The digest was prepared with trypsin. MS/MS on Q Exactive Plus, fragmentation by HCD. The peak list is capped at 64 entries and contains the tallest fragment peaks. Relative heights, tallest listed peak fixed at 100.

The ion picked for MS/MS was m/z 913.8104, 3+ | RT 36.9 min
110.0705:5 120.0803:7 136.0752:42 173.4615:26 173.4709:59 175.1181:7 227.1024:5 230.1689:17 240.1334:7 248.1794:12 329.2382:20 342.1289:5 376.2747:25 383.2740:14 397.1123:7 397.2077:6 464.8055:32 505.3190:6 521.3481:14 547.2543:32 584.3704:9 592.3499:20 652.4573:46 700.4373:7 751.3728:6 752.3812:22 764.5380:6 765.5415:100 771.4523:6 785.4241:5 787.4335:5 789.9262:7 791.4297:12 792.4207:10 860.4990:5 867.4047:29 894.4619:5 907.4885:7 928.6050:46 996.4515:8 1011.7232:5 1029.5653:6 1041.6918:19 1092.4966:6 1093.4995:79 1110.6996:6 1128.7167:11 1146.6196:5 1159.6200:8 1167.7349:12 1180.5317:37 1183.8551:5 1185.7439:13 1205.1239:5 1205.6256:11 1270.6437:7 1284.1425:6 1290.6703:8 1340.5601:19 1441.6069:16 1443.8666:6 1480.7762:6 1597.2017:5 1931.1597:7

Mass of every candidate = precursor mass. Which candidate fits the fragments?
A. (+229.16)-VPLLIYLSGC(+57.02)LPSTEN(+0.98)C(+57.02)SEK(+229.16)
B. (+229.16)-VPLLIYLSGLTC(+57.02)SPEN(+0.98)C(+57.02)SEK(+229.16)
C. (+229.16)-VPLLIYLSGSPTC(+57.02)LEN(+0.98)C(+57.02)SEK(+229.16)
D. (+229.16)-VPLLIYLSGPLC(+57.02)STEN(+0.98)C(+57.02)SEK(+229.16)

(+229.16)-VPLLIYLSGLTC(+57.02)SPEN(+0.98)C(+57.02)SEK(+229.16), listed as B.

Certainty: 0.99
What each peak is: imm Y = 136.0752, int(PE) = 227.1024, whole tag = 230.1689, b1 = 329.2382, int(PEN(+0.98)) = 342.1289, y1 = 376.2747, y2 = 505.3190, y7(2+) = 547.2543, y3 = 592.3499, b4 = 652.4573, y4 = 752.3812, b5 = 765.5415, y5 = 867.4047, b6 = 928.6050, y6 = 996.4515, b7 = 1041.6918, y7 = 1093.4995, b8-H2O = 1110.6996, b8 = 1128.7167, b9-H2O = 1167.7349, y8 = 1180.5317, b9 = 1185.7439, y9 = 1340.5601, y10 = 1441.6069